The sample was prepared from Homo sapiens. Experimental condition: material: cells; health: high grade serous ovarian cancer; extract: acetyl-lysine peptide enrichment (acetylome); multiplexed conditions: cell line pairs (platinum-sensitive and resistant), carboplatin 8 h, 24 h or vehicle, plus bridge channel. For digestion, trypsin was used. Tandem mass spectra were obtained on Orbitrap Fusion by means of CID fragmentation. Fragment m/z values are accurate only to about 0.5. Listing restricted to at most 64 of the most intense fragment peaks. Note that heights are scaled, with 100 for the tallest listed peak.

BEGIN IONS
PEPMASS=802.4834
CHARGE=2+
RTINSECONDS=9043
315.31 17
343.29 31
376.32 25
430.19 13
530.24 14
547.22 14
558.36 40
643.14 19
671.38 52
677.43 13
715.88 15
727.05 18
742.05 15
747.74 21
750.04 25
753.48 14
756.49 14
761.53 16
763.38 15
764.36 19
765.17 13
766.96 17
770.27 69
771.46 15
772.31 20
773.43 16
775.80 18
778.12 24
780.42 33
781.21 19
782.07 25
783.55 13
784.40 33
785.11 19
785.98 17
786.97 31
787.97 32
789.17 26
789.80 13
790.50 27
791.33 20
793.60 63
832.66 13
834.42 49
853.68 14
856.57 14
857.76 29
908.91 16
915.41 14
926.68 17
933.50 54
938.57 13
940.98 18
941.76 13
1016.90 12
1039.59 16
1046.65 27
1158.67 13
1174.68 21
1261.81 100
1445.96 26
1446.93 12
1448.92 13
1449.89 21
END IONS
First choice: [TMT6plex]-ISQIVSSITASLR
Confidence: 0.99
Alternative assignments: none
Modifications: a TMT 6/10/11-plex tag on the N-terminus
Chemical formula: C67[13C]4H127N18[15N]O22
Precursor mass error: +0.9 ppm
Intensity explained: 43%
Backbone bonds with an ion: 7 of 12
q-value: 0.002
Order taken from the database: S6-I8, A10-R13
Labelled peaks: a1 at 315.31; b1 at 343.29; b2 at 430.19; a3 or y5-17 at 530.24; y5 at 547.22; b3 at 558.36; b4 at 671.38; b5-17 at 753.48; b5 at 770.27; b5 iso1 at 771.46; precursor-18^2 at 793.60; y8 at 834.42; b7-18 at 926.68; y9 at 933.50; b8-18 at 1039.59; y10 at 1046.65; b9 at 1158.67; y11 at 1174.68; y12 at 1261.81